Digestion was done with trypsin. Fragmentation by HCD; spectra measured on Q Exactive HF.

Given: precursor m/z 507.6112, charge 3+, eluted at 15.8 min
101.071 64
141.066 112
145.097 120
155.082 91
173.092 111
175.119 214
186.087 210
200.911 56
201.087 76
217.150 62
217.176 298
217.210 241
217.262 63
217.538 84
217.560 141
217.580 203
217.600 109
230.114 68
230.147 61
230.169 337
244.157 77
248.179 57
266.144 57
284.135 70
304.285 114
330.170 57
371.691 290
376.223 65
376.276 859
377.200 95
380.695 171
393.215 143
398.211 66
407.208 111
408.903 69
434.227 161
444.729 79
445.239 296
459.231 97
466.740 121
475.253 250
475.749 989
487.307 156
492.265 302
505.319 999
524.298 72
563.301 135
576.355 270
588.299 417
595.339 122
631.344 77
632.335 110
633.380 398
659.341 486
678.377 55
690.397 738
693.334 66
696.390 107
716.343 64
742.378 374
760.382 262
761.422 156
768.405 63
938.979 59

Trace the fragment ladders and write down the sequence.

The precursor, m/z 507.6112 with charge state 3+, has neutral mass 1519.812 Da.

For the y series, read from the C-terminus and start from water plus a proton (19.018):
y1 376.276: +357.258 = K(+229.16)
y2 505.319: +129.043 = E
y3 576.355: +71.036 = A
y4 633.380: +57.025 = G
y5 690.397: +57.017 = G
y6 761.422: +71.025 = A
Last y -> MH+ (whole peptide): 759.40 = a gap, left open

b ions in order from the N-terminus, measured from a proton (1.007):
b1 377.200: +376.193 = M(+15.99) with the terminal +229.16
b2 434.227: +57.027 = G
b4 588.299: +154.072 = a gap that may be G + P (this step gives no order)
b5 659.341: +71.042 = A
b6 760.382: +101.041 = T

Reading, N- to C-terminus: [TMT6plex]-M[Oxidation]G[154.072 Da]ATAGGAEK[TMT6plex] (unresolved stretches are given as masses).

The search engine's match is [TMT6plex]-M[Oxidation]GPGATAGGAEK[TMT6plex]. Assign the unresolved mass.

154.072: PG, 154.074 by calculation
Peptide mass: 1519.807 Da (calculated).

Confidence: near certain
Ions assigned: y2 505.319, y1 376.276, y5 690.397, b5 659.341, b4 588.299, y4 633.380, b6-H2O 742.378, tag ion 230.169, y3 576.355, b6 760.382, internal AGG 186.087, b2 434.227, y6 761.422, y2-H2O 487.307, b5-CH4SO 595.339, internal AT-CO 145.097, internal AT 173.092, b6-CH4SO 696.390, b1 377.200, internal GP 155.082, a5 631.344, y2-H2O^2 244.157, internal AE 201.087, internal GAT 230.114